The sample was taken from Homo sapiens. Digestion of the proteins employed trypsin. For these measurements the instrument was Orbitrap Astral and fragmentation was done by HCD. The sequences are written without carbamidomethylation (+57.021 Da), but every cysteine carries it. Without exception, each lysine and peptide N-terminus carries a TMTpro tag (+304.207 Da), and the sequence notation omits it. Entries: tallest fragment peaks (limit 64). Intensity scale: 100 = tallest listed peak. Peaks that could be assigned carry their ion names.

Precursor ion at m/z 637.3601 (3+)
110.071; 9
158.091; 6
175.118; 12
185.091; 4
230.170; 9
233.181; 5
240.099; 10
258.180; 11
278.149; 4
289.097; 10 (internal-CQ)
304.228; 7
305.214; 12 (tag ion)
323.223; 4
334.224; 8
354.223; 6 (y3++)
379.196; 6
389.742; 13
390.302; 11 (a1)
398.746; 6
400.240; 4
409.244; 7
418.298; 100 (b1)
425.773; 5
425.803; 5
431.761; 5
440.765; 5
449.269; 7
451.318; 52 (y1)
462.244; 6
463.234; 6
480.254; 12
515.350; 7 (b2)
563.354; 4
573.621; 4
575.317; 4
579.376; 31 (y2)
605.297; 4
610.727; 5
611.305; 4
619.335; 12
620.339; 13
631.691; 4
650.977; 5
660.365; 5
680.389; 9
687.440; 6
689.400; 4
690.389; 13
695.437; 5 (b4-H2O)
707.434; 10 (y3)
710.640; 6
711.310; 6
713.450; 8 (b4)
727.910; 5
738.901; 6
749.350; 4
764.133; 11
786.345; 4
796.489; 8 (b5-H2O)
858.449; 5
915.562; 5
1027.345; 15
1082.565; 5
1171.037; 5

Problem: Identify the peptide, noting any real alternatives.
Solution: LPPTTTCQQQK
Conf.: firm
Not ruled out: nothing close

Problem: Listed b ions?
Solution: b1, b2 and b4.

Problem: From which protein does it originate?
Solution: Complement factor B (CFB, P00751), residues 609 to 619.

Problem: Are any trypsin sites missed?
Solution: No missed sites.